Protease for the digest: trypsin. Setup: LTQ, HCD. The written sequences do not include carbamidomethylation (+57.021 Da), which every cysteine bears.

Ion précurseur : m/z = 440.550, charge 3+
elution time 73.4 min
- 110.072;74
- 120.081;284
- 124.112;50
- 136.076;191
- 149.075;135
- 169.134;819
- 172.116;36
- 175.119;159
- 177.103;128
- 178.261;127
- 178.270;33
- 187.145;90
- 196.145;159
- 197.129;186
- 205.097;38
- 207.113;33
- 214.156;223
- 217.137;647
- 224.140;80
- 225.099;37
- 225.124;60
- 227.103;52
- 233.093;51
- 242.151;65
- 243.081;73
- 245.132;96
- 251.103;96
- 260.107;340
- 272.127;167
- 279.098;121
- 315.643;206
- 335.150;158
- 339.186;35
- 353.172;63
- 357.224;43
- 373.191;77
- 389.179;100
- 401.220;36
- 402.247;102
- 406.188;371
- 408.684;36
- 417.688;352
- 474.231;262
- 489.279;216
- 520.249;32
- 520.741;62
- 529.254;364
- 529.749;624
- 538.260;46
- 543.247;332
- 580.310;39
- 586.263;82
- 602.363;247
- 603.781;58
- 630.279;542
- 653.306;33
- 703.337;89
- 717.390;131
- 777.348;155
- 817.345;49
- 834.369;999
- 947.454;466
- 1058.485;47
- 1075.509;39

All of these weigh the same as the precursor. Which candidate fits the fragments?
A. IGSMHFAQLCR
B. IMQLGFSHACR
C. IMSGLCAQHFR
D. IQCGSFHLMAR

The answer is B, IMQLGFSHACR. Count the b and y ions that match: 4 for A, 18 for B, 6 for C and 3 for D.

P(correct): 99%
Annotated peaks:
834.369 → y7
217.137 → a2
529.749 → y9-17^2
630.279 → y5
947.454 → y8
406.188 → y3
529.254 → y9-18^2
417.688 → y7^2
260.107 → int MQ
543.247 → y4
120.081 → imm F
474.231 → y8^2
214.156 → int QL-28
315.643 → y5^2
272.127 → y4^2
175.119 → y1
335.150 → y2
777.348 → y6
177.103 → int GF-28
389.179 → y6^2
245.132 → b2
373.191 → b3
110.072 → imm H
242.151 → int QL
603.781 → y10^2
817.345 → y7-17
1058.485 → y9-17
538.260 → y9^2
1075.509 → y9
205.097 → int GF
225.099 → int SH
408.684 → y7-18^2
Likely interfering peptide: YDLSAVGR/2 at m/z 440.73, with b2 279.098, y4 402.247, y5 489.279, y6 602.363, y7 717.390